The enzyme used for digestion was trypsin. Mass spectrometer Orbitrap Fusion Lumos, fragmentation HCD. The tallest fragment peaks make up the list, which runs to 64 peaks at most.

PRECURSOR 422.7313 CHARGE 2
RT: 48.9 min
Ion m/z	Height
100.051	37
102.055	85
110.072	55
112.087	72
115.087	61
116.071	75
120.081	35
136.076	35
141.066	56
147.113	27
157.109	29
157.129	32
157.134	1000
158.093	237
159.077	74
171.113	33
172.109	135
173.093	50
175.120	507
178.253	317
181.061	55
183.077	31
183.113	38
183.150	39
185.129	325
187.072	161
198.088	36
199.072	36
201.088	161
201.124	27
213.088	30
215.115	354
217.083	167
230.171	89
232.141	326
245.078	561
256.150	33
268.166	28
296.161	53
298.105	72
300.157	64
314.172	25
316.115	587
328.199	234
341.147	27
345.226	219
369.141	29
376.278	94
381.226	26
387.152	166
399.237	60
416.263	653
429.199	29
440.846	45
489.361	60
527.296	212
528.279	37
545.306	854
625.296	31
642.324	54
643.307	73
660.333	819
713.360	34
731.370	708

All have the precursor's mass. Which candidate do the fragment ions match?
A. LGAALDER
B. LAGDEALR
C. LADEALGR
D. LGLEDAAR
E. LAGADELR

Candidate C, LADEALGR.

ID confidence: 0.99
Peak labels: 102.055 imm. E | 112.087 imm. R-17 | 157.109 y(1)-18 | 157.134 a(2) | 158.093 y(1)-17 | 159.077 int AD-28 | 171.113 int LG | 173.093 int EA-28 | 175.120 y(1) | 183.077 int EA-18 | 185.129 b(2) | 187.072 int AD | 201.088 int EA | 215.115 y(2)-17 | 217.083 int DE-28 | 232.141 y(2) | 245.078 int DE | 296.161 int EAL-18 | 298.105 int ADE-18 | 300.157 b(3) | 314.172 int EAL | 316.115 int ADE | 328.199 y(3)-17 | 345.226 y(3) | 387.152 int ADEA | 399.237 y(4)-17 | 416.263 y(4) | 429.199 b(4) | 527.296 y(5)-18 | 528.279 y(5)-17 | 545.306 y(5) | 642.324 y(6)-18 | 643.307 y(6)-17 | 660.333 y(6) | 713.360 y(7)-18 | 731.370 y(7)